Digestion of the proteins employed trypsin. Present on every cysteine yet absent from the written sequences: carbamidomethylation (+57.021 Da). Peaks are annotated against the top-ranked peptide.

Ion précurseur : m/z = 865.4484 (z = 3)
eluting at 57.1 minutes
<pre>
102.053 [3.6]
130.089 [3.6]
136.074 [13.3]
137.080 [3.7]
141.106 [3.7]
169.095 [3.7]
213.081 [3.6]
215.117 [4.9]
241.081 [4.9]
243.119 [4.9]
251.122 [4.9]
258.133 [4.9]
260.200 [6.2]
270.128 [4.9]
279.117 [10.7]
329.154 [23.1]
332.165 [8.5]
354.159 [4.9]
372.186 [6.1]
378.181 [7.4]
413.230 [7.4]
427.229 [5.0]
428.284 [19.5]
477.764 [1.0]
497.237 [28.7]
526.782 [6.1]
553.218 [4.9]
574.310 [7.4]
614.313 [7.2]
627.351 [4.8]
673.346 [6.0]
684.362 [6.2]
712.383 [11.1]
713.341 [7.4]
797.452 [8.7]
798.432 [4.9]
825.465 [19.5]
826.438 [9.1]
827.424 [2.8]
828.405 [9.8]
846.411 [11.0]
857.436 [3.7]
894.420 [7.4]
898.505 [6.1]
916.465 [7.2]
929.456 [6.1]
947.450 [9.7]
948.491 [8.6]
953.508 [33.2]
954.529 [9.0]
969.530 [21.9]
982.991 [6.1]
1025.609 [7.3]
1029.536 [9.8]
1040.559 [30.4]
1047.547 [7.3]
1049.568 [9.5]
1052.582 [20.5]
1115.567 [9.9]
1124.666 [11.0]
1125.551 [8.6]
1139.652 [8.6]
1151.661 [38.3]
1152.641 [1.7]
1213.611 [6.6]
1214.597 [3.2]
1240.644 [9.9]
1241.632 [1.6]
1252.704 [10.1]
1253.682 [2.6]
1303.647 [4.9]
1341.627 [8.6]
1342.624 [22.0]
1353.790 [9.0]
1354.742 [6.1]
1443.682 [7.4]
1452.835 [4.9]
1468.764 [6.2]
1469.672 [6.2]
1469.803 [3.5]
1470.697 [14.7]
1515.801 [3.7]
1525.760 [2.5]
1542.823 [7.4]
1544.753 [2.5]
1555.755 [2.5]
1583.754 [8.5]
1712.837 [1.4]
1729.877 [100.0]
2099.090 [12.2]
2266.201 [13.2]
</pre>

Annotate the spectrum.
329.154 (y2), 497.237 (y4), 1241.632 (y11), 1342.624 (y12), 1443.682 (y13), 1542.823 (y14), 712.383 (b7), 825.465 (b8), 413.230 (b8++), 953.508 (b9), 1052.582 (b10), 526.782 (b10++), 1151.661 (b11), 1252.704 (b12), 1353.790 (b13), 1468.764 (b14), 1525.760 (b15), 827.424 (b16++), 1049.568 (b20++), 2266.201 (b22), 713.341 (y13-H2O++), 1040.559 (b20-H2O++), 797.452 (a8), 332.165 (internal PAY), 102.053 (Imm-E), 136.074 (Imm-Y), 137.080 (Imm-Y M+1)

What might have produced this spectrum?
#1 RPNSGSLIQVVTTDGKTELTPAYF, probability 99%

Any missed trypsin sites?
Missed cleavage count: 1; located after K16.

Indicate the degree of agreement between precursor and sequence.
Compared with the calculated m/z (865.4535), the error amounts to -5.9 ppm.

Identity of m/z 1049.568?
That peak, m/z 1049.568, is b20++: the first 20 residues (RPNSGSLIQVVTTDGKTELT), charge 2+.

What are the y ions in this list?
y2, y4, y11, y12, y13 and y14.